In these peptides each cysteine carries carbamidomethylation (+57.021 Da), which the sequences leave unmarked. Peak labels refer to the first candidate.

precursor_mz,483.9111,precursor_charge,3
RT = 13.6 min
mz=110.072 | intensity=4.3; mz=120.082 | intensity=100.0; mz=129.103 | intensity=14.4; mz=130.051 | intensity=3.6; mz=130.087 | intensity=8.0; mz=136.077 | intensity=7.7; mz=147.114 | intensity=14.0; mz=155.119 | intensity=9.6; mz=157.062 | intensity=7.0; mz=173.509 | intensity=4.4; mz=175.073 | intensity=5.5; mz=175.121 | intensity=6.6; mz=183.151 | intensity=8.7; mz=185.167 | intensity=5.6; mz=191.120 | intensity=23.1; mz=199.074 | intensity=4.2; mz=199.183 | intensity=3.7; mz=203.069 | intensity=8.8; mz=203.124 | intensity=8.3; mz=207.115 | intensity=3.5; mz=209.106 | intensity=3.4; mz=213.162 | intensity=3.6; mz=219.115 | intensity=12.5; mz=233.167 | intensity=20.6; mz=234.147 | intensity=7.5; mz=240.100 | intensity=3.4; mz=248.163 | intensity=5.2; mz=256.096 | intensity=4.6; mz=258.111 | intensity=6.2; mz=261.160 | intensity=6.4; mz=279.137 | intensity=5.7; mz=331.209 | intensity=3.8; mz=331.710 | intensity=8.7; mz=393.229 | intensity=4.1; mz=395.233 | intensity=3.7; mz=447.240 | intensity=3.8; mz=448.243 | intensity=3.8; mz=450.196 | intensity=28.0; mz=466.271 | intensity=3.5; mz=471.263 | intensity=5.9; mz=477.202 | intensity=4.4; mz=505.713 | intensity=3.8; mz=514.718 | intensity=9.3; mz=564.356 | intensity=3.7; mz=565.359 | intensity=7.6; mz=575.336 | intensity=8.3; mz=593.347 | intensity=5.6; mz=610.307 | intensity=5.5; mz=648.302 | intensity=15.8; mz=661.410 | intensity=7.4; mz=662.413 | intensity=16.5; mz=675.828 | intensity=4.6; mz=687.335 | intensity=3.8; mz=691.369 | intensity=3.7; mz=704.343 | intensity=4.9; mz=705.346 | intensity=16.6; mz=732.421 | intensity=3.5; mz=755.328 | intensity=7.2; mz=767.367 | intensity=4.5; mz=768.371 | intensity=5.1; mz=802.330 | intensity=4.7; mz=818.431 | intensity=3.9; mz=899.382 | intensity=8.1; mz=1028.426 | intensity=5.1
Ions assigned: {"147.11": "y(1)", "234.15": "y(2)", "691.37": "y(6)", "471.26": "y(8)^2+", "610.31": "y(10)^2+", "675.83": "y(11)^2+", "129.10": "y(1)-H2O", "130.09": "y(1)-NH3", "203.12": "a(2)", "110.07": "Imm-H", "136.08": "Imm-Y"}
Peptide matches:
#1 VMYDHLETNISK - 90%
Mods: none | Elemental formula: C63H100N16O21S | Calculated mass: 1448.6970 Da | Protein match: Thiol-specific monooxygenase (FMO1, P38866) | Precursor neutral mass: 1448.711 Da | Order not shown by the fragments: Y3-D4, H5-L6, E7-I10

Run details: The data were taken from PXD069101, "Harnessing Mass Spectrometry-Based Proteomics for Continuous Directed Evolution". Organism of origin: Saccharomyces cerevisiae. Yeast OrthoRep populations carrying the Arabidopsis methionine synthases AtMS1 or AtMS2 were continuously evolved under rising selenomethionine in methionine-free medium. Label-free untargeted proteomics compared evolved with unevolved (starter) populations of each enzyme to assess target enzyme abundance and host methionine metabolic adaptation. Protease used: trypsin. Fragmentation: HCD.